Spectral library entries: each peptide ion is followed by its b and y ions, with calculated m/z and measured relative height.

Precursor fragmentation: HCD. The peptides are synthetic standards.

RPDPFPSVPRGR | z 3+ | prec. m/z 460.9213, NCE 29
{175.119, 10} = y1
{243.151, 50} = y4++
{254.161, 50} = b2
{369.188, 510} = b3
{384.727, 200} = y7++
{458.262, 50} = y8++
{466.241, 50} = b4
{485.294, 70} = y4
{506.788, 1000} = y9++
{564.301, 20} = y10++
{612.828, 110} = y11++
{613.309, 150} = b5
{768.448, 90} = y7
{797.394, 40} = b7

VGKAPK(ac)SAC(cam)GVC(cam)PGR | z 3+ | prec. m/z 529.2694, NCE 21
{157.097, 30} = b2
{165.100, 20} = y3++
{245.116, 190} = y4++
{285.192, 70} = b3
{294.650, 100} = y5++
{312.197, 190} = b6++
{323.160, 90} = y6++
{329.193, 420} = y3
{355.713, 250} = b7++
{356.229, 180} = b4
{391.232, 400} = b8++
{403.176, 510} = y7++
{438.694, 190} = y8++
{471.247, 550} = b9++
{482.210, 100} = y9++
{489.224, 1000} = y4
{499.758, 260} = b10++
{549.292, 540} = b11++
{567.263, 30} = y10++
{588.292, 190} = y5
{615.790, 370} = y11++
{623.388, 180} = b6
{629.308, 290} = b12++
{645.314, 930} = y6
{651.308, 120} = y12++
{710.420, 160} = b7
{715.356, 140} = y13++
{743.866, 370} = y14++
{781.457, 250} = b8
{805.344, 770} = y7
{876.381, 100} = y8
{941.487, 80} = b9
{963.414, 120} = y9
{998.509, 100} = b10
{1097.577, 60} = b11

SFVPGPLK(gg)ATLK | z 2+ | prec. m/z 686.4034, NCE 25
{147.113, 20} = y1
{235.108, 230} = b2
{260.197, 10} = y2
{334.176, 90} = b3
{442.782, 10} = y7++
{519.819, 1000} = y9++
{569.353, 130} = y10++
{884.556, 20} = y7
{941.578, 40} = y8
{1038.631, 470} = y9
{1137.699, 10} = y10

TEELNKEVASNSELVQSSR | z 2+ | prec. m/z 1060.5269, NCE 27
{175.119, 90} = y1
{231.098, 70} = b2
{349.183, 180} = y3
{360.140, 240} = b3
{473.224, 150} = b4
{477.242, 300} = y4
{576.310, 160} = y5
{587.267, 130} = b5
{689.394, 180} = y6
{767.397, 190} = y14++
{818.437, 70} = y7
{824.418, 300} = y15++
{844.405, 390} = b7
{880.961, 330} = y16++
{905.469, 160} = y8
{943.473, 510} = b8
{945.482, 580} = y17++
{1014.510, 250} = b9
{1019.512, 160} = y9
{1101.542, 80} = b10
{1106.544, 610} = y10
{1177.581, 1000} = y11
{1276.649, 710} = y12
{1405.692, 780} = y13
{1533.787, 160} = y14
{1643.812, 190} = b15
{1647.830, 120} = y15

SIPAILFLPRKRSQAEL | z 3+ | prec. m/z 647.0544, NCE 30
{132.102, 24} = y1
{201.123, 120} = b2
{542.815, 24} = y9++
{599.357, 36} = y10++
{672.891, 217} = y11++
{729.433, 361} = y12++
{785.975, 494} = y13++
{804.491, 24} = b14++
{821.494, 374} = y14++
{870.020, 1000} = y15++

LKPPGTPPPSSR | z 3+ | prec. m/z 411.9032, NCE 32
{175.119, 90} = y1
{223.622, 60} = y4++
{242.186, 60} = b2
{262.151, 20} = y2
{272.148, 470} = y5++
{297.684, 10} = b6++
{320.674, 390} = y6++
{339.239, 30} = b3
{346.211, 30} = b7++
{349.183, 80} = y3
{446.236, 1000} = y4
{448.235, 40} = y9++
{493.313, 20} = b5
{496.762, 110} = y10++
{543.289, 980} = y5
{594.361, 80} = b6
{640.341, 330} = y6
{741.389, 10} = y7
{798.410, 40} = y8
{895.463, 60} = y9

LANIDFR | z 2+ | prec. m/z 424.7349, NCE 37
{175.119, 150} = y1
{185.128, 120} = b2
{299.171, 30} = b3
{322.187, 1000} = y2
{437.214, 100} = y3
{550.298, 40} = y4
{664.341, 190} = y5
{735.378, 170} = y6

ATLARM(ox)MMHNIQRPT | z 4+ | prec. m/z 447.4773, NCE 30
{120.066, 120} = y1
{173.092, 240} = b2
{217.118, 180} = y2
{373.219, 80} = y3
{433.236, 170} = y7++
{501.244, 360} = y12+++
{501.278, 340} = y4
{538.939, 1000} = y13+++
{572.622, 540} = y14+++
{614.362, 350} = y5
{728.405, 510} = y6
{751.363, 90} = y12++
{865.464, 90} = y7

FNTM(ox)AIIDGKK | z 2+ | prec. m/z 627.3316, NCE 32
{147.113, 330} = y1
{262.119, 780} = b2
{275.208, 100} = y2
{332.229, 720} = y3
{363.166, 210} = b3
{372.734, 10} = y7++
{446.252, 100} = y8++
{447.256, 530} = y4
{496.776, 410} = y9++
{510.202, 50} = b4
{553.797, 190} = y10++
{560.340, 650} = y5
{581.239, 110} = b5
{673.424, 490} = y6
{694.323, 40} = b6
{744.461, 1000} = y7
{807.407, 10} = b7
{891.497, 380} = y8
{992.544, 510} = y9
{1106.587, 80} = y10

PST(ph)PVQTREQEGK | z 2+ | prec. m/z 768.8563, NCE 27
{185.092, 30} = b2
{204.134, 130} = y2
{333.177, 40} = y3
{366.106, 860} = b3
{461.235, 60} = y4
{562.227, 100} = b5
{586.307, 730} = y10++
{590.278, 40} = y5
{667.293, 240} = b11++
{676.814, 110} = y11++
{695.804, 70} = b12++
{746.379, 90} = y6
{847.427, 140} = y7
{975.485, 160} = y8
{1171.607, 1000} = y10
{1333.578, 110} = b11

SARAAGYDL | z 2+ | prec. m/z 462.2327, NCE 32
{132.102, 460} = y1
{159.076, 30} = b2
{247.129, 280} = y2
{315.178, 70} = b3
{339.172, 10} = b7++
{386.215, 50} = b4
{396.685, 20} = b8++
{457.252, 150} = b5
{514.273, 420} = b6
{677.337, 450} = b7
{765.389, 30} = y7
{792.363, 1000} = b8

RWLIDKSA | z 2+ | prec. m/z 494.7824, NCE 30
{177.087, 540} = y2
{305.182, 130} = y3
{343.188, 50} = b2
{406.742, 30} = b6++
{420.209, 70} = y4
{450.259, 760} = b7++
{456.272, 240} = b3
{533.293, 20} = y5
{569.356, 620} = b4
{684.383, 1000} = b5
{812.478, 650} = b6

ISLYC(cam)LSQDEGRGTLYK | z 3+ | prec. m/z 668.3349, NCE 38
{147.113, 660} = y1
{201.123, 1000} = b2
{310.176, 670} = y2
{314.207, 40} = b3
{423.260, 60} = y3
{462.251, 60} = y8++
{519.764, 30} = y9++
{581.329, 140} = y5
{583.794, 30} = y10++
{627.310, 350} = y11++
{683.852, 220} = y12++
{763.867, 400} = y13++
{794.452, 390} = y7
{845.399, 210} = y14++
{923.495, 640} = y8
{945.457, 130} = y16++
{1038.521, 490} = y9
{1166.580, 280} = y10
{1253.612, 990} = y11
{1366.696, 370} = y12
{1526.727, 140} = y13